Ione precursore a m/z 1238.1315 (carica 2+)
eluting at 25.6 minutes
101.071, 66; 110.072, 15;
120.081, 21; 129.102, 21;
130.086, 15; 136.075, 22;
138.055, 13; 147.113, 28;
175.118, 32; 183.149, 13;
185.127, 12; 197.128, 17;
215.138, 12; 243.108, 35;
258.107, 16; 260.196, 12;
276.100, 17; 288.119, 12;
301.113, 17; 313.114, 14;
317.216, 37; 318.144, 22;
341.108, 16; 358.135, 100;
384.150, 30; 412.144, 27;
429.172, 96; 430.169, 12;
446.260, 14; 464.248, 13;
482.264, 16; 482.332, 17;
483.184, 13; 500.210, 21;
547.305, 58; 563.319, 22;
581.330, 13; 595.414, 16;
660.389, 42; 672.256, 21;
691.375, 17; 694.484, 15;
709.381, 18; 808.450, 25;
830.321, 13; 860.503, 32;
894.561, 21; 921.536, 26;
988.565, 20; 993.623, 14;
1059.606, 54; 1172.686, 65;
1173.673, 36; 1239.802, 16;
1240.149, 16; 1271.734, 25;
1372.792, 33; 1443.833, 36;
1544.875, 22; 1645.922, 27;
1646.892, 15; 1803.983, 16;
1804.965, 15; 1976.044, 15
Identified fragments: b3 = 358.135 | b4 = 429.172 | a1 = 101.071 | y11 = 1172.686 | y5 = 547.305 | y10 = 1059.606 | y6 = 660.389 | y3 = 317.216 | y14 = 1443.833 | b2 = 243.108 | y13 = 1372.792 | y8 = 860.503 | y1 = 147.113 | b4-17 = 412.144 | y16 = 1645.922 | y12 = 1271.734 | y15 = 1544.875 | b7 = 672.256 | y1-18 = 129.102 | b5 = 500.210 | y9 = 988.565 | internal-NDA = 301.113 | internal-IT-18 = 197.128 | b3-17 = 341.108 | internal-DAA = 258.107 | y18 = 1803.983 | y20 = 1976.044 | y1-17 = 130.086 | y4 = 446.260 | b9 = 830.321 | b5-17 = 483.184 | internal-IT = 215.138 | internal-TEG = 288.119 | y2 = 260.196 | internal-LA = 185.127
Candidates: {"(cam)-ANDAAGDGTTTATVLAQSIITEGLK": "65%"}

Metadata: Cleavage enzyme: trypsin. The peptide ions were fragmented by HCD; the mass spectrometer was Q Exactive HF.